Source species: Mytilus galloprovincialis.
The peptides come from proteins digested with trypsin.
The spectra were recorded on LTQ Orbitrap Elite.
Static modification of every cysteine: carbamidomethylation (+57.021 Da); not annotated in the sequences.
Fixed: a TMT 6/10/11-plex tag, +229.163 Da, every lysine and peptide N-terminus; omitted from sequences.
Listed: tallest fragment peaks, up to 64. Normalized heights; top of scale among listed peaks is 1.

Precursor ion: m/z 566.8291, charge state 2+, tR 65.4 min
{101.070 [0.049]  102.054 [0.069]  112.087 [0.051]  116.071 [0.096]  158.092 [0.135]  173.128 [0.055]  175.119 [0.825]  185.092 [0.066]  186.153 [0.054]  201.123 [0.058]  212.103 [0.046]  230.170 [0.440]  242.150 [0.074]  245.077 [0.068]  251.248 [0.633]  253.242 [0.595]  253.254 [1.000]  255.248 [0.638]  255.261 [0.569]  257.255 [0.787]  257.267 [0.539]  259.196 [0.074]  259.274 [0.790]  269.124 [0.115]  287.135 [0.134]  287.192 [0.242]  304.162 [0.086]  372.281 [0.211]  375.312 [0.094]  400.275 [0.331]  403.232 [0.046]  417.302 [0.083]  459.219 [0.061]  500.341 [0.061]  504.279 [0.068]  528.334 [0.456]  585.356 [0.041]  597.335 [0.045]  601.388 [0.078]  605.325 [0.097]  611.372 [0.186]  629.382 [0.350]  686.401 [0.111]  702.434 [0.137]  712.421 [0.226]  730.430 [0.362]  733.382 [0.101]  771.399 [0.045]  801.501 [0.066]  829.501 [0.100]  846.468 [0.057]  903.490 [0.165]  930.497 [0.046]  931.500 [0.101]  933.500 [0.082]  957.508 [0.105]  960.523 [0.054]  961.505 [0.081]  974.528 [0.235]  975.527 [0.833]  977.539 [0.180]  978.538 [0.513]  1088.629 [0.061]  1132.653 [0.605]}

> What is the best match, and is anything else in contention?
GIQTTVER
Est. probability: 99%
Lower-ranked matches: none

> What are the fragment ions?
175.12 y1+ +R
304.16 y2+ +E
403.23 y3+ +V
504.28 y4+ +T
605.33 y5+ +T
733.38 y6+ +Q
846.47 y7+ +I
287.19 b1+ +G
400.28 b2+ +I
528.33 b3+ +Q
629.38 b4+ +T
730.43 b5+ +T
829.50 b6+ +V
158.09 y1-NH3+
287.14 y2-NH3+
611.37 b4-H2O+
712.42 b5-H2O+
259.20 a1+
372.28 a2+
500.34 a3+
601.39 a4+
702.43 a5+
801.50 a6+
1132.65 prec+
101.07 imm. Q
102.05 imm. E
112.09 imm. R-NH3
230.17 cleaved tag

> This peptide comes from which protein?
Uncharacterized protein (MGAL_10B026093, A0A8B6EVB2), residues 41 to 48.

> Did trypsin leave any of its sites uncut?
None were missed.

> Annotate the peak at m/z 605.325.
m/z 605.325 is labelled y5+, which refers to the last 5 residues (TTVER), charge 1+.

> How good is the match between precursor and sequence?
The m/z calculates to 566.8298, so the error is -1.3 ppm.